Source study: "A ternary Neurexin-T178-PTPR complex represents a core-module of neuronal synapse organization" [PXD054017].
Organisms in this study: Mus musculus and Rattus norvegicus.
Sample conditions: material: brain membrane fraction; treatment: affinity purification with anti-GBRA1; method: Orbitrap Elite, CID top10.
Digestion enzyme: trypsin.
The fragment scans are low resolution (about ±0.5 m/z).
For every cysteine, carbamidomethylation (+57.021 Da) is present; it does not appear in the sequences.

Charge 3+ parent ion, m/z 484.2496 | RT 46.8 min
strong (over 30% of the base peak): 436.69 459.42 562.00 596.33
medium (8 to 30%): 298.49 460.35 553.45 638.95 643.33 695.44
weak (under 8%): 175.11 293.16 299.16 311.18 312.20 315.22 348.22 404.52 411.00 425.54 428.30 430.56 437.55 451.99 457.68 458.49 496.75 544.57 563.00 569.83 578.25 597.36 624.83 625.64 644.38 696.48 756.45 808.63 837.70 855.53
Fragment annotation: 175.11 y_1+ | 298.49 y_4++ | 311.18 b_3-H2O+ | 348.22 y_5++ | 428.30 b_7++ | 436.69 y_10+++ | 459.42 y_3+ | 496.75 b_8++ | 562.00 y_8++ | 596.33 y_4+ | 597.36 y_4+ M+1 | 638.95 b_10++ | 643.33 b_5+ | 644.38 b_5+ M+1 | 695.44 y_5+ | 696.48 y_5+ M+1 | 756.45 b_6+ | 808.63 y_6+ | 855.53 b_7+
Hits:
* (fo)-DGKWQIVHFHR [favoured]